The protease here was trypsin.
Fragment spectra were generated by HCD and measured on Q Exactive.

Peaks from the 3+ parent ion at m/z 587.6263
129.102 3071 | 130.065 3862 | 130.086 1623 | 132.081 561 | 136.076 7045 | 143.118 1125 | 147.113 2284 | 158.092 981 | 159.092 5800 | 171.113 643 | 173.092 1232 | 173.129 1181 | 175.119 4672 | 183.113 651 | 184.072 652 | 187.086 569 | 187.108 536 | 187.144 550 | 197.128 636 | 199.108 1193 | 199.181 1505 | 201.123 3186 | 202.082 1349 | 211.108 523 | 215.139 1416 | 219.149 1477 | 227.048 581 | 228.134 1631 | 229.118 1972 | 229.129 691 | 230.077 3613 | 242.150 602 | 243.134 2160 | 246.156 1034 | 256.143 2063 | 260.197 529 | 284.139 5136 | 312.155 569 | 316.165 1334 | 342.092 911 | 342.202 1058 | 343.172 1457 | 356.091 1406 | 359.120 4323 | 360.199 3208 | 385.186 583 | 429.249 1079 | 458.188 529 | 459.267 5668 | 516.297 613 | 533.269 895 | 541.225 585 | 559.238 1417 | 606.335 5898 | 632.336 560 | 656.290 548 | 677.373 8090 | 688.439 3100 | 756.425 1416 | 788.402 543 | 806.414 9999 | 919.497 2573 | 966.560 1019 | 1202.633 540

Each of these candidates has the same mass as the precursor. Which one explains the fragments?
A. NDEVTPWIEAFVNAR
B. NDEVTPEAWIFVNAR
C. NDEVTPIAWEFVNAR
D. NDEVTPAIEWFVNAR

Answer: A (NDEVTPWIEAFVNAR). Number of matched b and y ions: 14 for A, 11 for B, 11 for C and 11 for D.

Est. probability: 99%
Assigned peaks:
  158.092 y1-NH3
  159.092 Imm-W
  171.113 int TP-CO
  173.129 int VT-CO
  175.119 y1
  183.113 int VT-H2O
  199.108 int TP
  201.123 int VT
  202.082 a2
  211.108 int EV-H2O
  215.139 int IE-CO
  229.118 int EV
  229.129 y2-NH3
  230.077 b2
  243.134 int IE
  246.156 y2
  256.143 int PW-CO
  284.139 int PW
  342.092 b3-NH3
  343.172 y3-NH3
  359.120 b3
  360.199 y3
  385.186 int TPW
  458.188 b4
  459.267 y4
  541.225 b5-H2O
  559.238 b5
  606.335 y5
  656.290 b6
  677.373 y6
  788.402 y7-H2O
  806.414 y7
  919.497 y8
  1202.633 y10